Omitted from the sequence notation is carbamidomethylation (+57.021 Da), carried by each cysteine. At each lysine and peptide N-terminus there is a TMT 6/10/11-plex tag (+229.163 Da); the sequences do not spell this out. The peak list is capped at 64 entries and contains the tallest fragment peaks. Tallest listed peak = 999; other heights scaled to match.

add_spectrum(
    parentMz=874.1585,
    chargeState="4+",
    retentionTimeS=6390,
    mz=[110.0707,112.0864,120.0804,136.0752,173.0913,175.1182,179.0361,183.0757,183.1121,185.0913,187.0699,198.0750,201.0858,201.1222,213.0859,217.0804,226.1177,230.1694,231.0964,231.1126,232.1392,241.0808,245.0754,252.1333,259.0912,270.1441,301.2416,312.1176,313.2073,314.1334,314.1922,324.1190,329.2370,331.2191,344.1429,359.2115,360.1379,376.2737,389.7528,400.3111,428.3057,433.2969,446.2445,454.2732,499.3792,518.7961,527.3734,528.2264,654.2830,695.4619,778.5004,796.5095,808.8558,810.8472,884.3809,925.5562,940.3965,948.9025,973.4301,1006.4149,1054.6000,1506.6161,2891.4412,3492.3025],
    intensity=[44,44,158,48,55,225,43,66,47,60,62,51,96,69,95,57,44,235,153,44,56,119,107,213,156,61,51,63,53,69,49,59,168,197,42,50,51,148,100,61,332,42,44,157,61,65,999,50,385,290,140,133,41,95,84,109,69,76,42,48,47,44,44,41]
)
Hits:
* VVVPATEEEAEVDEFPTDGEMSAQEEDRR (prob. 99%)
Modified residues: only the fixed ones
Formula: C143[13C]4H230N37[15N]O58S
Precursor error: +0.2 ppm
Cleavages seen: 15 of 28
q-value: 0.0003
Organism: Homo sapiens
Measured neutral mass: 3492.605 Da
Labelled peaks: y1 = 175.12, y2 = 331.22, y3 = 446.24, y11++ = 654.28, y14++ = 810.85, y15++ = 884.38, y16++ = 948.90, y17++ = 1006.41, b1 = 329.24, b2 = 428.31, b3 = 527.37, b5 = 695.46, b6 = 796.51, b7 = 925.56, b8 = 1054.60, y2-H2O = 313.21, y2-NH3 = 314.19, y8-NH3 = 973.43, y13-NH3 = 1506.62, y16-NH3++ = 940.40, b6-H2O = 778.50, a1 = 301.24, a2 = 400.31, a3 = 499.38, internal AT = 173.09, internal EA-H2O = 183.08, internal GE = 187.07, internal EA = 201.09, internal TE-H2O = 213.09, internal TD = 217.08, internal TE = 231.10, internal EE-H2O = 241.08, internal DE = 245.08, internal PAT-H2O = 252.13, internal EE = 259.09, internal PAT = 270.14, internal PTD = 314.13, internal EVD = 344.14, internal TEE = 360.14, internal PATEE = 528.23, immonium R-NH3 = 112.09, immonium F = 120.08, whole tag = 230.17

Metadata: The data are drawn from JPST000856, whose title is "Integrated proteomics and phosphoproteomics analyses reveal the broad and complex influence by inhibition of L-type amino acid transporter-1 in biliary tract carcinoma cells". The sample analysed here came from Homo sapiens. Conditions of this sample: strain: HuCCT1; material: biliary tract cancer cells; extract: whole proteome. The proteins underwent trypsin digestion. Instrument for these spectra: Q Exactive.